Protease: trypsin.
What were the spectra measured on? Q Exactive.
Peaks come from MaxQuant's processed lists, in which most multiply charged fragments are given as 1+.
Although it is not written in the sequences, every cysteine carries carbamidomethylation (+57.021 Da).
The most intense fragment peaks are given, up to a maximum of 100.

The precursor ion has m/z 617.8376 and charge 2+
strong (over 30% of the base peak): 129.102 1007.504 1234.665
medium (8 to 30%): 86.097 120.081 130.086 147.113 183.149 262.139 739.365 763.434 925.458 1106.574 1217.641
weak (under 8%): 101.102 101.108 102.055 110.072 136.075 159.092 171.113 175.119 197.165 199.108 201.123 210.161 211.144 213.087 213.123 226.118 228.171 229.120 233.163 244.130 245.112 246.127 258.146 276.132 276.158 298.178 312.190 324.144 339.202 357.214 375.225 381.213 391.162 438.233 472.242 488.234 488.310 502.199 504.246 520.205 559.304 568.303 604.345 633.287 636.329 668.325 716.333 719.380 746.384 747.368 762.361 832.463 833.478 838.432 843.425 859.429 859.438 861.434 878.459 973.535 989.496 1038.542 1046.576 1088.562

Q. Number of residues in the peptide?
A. Residues: 10.

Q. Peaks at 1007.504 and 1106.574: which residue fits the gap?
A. They sit 99.070 apart, and that matches valine (V) (residue mass 99.068).

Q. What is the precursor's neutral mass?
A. 1233.661 Da, obtained as 2 × (m/z − 1.00728).

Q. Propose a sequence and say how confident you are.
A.
1. KVEDFQLLDK (0.99)

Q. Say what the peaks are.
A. 86.097 (imm. L/I), 101.108 (a1), 102.055 (imm. E), 120.081 (imm. F), 129.102 (y1-H2O), 130.086 (y1-NH3), 147.113 (y1), 210.161 (b2-H2O), 211.144 (b2-NH3), 228.171 (b2), 244.130 (y2-H2O), 245.112 (y2-NH3), 262.139 (y2), 339.202 (b3-H2O), 357.214 (b3), 375.225 (y3), 391.162 (internal DFQ), 472.242 (b4), 488.310 (y4), 504.246 (internal DFQL), 520.205 (internal EDFQ), 747.368 (b6), 763.434 (y6), 843.425 (b7-NH3), 861.434 (y7-NH3), 878.459 (y7), 973.535 (b8), 989.496 (y8-H2O), 1007.504 (y8), 1088.562 (b9), 1106.574 (y9), 1234.665 (parent)